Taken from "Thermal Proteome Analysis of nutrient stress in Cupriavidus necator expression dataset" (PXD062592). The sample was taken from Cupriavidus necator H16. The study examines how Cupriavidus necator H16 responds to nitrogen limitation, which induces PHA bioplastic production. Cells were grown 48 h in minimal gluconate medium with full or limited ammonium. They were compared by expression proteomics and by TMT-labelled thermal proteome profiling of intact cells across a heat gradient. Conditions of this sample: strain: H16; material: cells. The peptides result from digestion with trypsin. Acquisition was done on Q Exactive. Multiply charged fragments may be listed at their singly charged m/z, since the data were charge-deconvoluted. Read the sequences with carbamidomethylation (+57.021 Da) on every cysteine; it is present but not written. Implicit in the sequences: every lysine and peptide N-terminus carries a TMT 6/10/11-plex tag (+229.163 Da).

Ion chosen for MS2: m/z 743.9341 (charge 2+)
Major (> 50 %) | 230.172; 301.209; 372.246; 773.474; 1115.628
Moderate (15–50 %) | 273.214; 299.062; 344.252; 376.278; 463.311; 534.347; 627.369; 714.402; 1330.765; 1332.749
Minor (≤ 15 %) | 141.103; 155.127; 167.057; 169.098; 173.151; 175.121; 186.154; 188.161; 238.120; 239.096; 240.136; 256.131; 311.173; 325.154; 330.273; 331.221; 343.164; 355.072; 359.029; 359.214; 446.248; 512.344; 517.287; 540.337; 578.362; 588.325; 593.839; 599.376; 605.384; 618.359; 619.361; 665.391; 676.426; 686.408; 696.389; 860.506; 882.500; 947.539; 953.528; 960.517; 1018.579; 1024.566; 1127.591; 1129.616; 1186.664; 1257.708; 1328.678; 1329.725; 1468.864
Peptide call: AAPASSPAAASK
Assignment confidence: firm
PTMs: only the fixed ones | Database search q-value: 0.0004 | Source protein: Chaperone SurA (surA, Q0KEA9) | Residues: 332-343 | Observed mass: 1485.854 Da | Stretches of unproven order: none
Peak identities: 141.10 int(AP-CO); 169.10 int(AP); 230.17 whole tag; 238.12 int(PAS-H2O); 240.14 int(APA); 256.13 int(PAS); 273.21 a1; 301.21 b1; 311.17 int(PAAA); 343.16 int(PASS); 344.25 a2; 372.25 b2; 376.28 y1; 463.31 y2; 512.34 a4; 534.35 y3; 540.34 b4; 593.84 y11^2+; 599.38 a5; 605.38 y4; 627.37 b5; 676.43 y5; 686.41 a6; 696.39 b6-H2O; 714.40 b6; 773.47 y6; 860.51 y7; 882.50 b8; 947.54 y8; 953.53 b9; 1018.58 y9; 1024.57 b10; 1115.63 y10; 1186.66 y11